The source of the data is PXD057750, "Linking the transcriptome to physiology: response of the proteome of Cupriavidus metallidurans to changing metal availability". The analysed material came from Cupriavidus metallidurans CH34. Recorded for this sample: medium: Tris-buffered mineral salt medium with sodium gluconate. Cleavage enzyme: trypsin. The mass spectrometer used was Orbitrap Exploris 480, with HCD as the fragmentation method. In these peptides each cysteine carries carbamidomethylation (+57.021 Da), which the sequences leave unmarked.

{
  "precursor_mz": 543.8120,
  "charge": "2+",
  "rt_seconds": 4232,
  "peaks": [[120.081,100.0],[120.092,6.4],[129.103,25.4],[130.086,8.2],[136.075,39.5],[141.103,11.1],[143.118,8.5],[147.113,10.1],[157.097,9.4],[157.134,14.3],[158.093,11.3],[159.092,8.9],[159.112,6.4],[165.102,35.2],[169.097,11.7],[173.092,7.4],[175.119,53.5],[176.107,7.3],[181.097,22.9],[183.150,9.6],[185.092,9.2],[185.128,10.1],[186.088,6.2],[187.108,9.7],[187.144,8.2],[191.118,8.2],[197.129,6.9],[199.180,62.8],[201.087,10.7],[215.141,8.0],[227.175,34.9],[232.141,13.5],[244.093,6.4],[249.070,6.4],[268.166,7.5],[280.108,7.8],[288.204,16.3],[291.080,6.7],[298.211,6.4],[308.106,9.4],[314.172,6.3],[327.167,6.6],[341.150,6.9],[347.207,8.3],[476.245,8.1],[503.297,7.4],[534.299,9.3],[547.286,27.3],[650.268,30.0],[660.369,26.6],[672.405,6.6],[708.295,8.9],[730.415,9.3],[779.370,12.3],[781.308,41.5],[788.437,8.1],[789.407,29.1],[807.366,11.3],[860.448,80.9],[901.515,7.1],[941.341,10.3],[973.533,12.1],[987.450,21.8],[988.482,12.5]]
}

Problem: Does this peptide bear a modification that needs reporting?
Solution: No, there is none to report.

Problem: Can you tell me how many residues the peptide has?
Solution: 10 amino acid residues.

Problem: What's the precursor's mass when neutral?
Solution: Subtract 1.00728 from the m/z and multiply the result by 2: 1085.609 Da.

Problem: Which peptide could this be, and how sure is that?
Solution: {"LLAELAEATR": "almost certain"}

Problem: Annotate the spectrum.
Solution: [(158.093, "y1-NH3"), (175.119, "y1"), (199.180, "a2"), (227.175, "b2"), (298.211, "b3"), (314.172, "int. LAE"), (347.207, "y3"), (476.245, "y4"), (547.286, "y5"), (660.369, "y6"), (789.407, "y7"), (860.448, "y8"), (973.533, "y9")]